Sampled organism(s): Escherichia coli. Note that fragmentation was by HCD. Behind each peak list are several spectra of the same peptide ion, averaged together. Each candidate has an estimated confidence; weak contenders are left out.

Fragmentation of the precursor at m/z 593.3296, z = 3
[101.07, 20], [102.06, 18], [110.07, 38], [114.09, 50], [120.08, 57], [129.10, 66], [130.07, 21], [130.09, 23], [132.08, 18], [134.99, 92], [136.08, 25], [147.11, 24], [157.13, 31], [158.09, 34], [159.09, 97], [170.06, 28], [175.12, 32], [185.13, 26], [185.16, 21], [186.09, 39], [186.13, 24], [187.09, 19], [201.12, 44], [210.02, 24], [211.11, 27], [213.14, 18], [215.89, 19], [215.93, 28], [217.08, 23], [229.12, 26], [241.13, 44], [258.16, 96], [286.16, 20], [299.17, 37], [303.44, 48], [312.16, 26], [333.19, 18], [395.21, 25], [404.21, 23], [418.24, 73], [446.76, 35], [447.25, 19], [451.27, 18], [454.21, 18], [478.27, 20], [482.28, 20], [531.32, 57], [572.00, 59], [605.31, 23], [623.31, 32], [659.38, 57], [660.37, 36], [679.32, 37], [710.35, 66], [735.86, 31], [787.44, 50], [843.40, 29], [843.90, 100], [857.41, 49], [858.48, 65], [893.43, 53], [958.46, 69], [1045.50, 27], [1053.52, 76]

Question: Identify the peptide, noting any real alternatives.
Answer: M[Oxidation]RLDKFIAQQLGVSR, confident, 99%

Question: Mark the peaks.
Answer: 101.07 is imm(Q), 120.08 is imm(F), 158.09 is y1-NH3, 175.12 is y1, 299.17 is QLG internal, 395.21 is b6-H2O 2+, 404.21 is b6 2+, 418.24 is y4, 531.32 is y5, 572.00 is precursor-CH4SO 3+, 659.38 is y6, 787.44 is y7, 858.48 is y8

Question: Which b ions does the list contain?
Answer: b6.

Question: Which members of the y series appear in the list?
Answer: y1, y4, y5, y6, y7 and y8.